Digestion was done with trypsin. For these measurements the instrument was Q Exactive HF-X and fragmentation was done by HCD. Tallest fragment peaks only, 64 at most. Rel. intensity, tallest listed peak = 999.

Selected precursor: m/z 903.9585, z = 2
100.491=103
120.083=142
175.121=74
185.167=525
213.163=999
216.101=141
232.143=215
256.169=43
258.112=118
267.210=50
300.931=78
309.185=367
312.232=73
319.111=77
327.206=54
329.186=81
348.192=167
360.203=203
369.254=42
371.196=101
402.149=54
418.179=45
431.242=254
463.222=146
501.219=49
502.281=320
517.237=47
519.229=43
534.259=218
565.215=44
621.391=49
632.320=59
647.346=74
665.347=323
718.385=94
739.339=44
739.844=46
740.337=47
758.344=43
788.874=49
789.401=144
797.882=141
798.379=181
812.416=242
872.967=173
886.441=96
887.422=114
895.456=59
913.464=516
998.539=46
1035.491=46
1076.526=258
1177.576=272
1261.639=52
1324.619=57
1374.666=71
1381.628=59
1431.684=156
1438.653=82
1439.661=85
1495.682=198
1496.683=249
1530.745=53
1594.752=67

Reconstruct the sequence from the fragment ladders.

Since the precursor at m/z 903.9585 has charge 2+, its neutral mass is 1805.902 Da.

y ladder from the C-terminus, baseline water + proton = 19.018:
y1 175.121: +156.103 = R
y2 232.143: +57.022 = G
y3 360.203: +128.060 = Q
y4 431.242: +71.039 = A
y5 502.281: +71.039 = A
y6 665.347: +163.066 = Y
y7 812.416: +147.069 = F
y8 913.464: +101.048 = T
y9 1076.526: +163.062 = Y
y10 1177.576: +101.050 = T
y11 1324.619: +147.043 = M(+15.99)
y12 1381.628: +57.009 = G
y13 1438.653: +57.025 = G
y14 1495.682: +57.029 = G
y15 1594.752: +99.070 = V
Interval from the last y ion to the full peptide (MH+): 212.16 = a gap that could be L/I + V

b ladder as read from the N-terminus, with a proton (1.007) as the base:
b2 213.163: +212.156 = a gap that could be L/I + V
b3 312.232: +99.069 = V
b4 369.254: +57.022 = G

That gives (212.156 Da)VGGGM(ox)TYTFYAAQGR; these steps do not settle the rest.

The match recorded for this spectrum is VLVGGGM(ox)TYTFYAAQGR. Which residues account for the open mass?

212.156 Da is VL, whose residues add up to 212.152.
The whole peptide comes to 1805.877 Da, against 1805.902 measured.

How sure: very strong, 99%
Marked peaks: 213.163 -> b2; 185.167 -> a2; 913.464 -> y8; 665.347 -> y6; 502.281 -> y5; 1177.576 -> y10; 1076.526 -> y9; 431.242 -> y4; 1496.683 -> y14 iso1; 812.416 -> y7; 232.143 -> y2; 360.203 -> y3; 1495.682 -> y14; 798.379 -> y15(2+) iso1; 1431.684 -> y14-64; 120.083 -> Imm-F; 797.882 -> y15(2+); 1439.661 -> y13 iso1; 1438.653 -> y13; 319.111 -> internal GGGM(ox); 175.121 -> y1; 312.232 -> b3; 1374.666 -> y13-64; 1594.752 -> y15; 895.456 -> y8-18; 1381.628 -> y12; 1324.619 -> y11; 327.206 -> internal LVGG; 1530.745 -> y15-64; 788.874 -> y15-18(2+); 739.844 -> y14-18(2+) iso1; 739.339 -> y14-18(2+); 369.254 -> b4